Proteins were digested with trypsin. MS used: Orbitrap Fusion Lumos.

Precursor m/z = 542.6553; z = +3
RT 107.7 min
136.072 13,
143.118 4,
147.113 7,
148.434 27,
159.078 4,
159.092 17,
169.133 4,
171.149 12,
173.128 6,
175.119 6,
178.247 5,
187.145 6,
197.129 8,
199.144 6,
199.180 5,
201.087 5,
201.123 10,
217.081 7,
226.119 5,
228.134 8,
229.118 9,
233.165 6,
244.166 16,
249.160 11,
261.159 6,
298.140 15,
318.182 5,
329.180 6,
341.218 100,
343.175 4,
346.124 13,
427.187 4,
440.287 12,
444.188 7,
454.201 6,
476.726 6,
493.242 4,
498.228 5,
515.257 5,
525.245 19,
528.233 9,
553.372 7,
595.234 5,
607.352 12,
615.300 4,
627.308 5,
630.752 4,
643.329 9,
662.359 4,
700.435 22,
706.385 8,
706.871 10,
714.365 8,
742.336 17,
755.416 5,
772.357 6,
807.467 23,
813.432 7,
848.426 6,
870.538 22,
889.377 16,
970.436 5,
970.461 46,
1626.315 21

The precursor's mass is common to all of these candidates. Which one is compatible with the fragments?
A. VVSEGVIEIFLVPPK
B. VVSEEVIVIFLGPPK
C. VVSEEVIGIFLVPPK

VVSEEVIGIFLVPPK, listed as C. b and y ions that find a matching peak: 8 for A, 6 for B and 10 for C.

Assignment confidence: confident, 99%
Peak assignments:
y1	147.113
a2	171.149
b2	199.144
y2	244.166
internal GIF	318.182
y3	341.218
internal SEE	346.124
y4	440.287
y5	553.372
b6	643.329
y6	700.435
b8	813.432
y8	870.538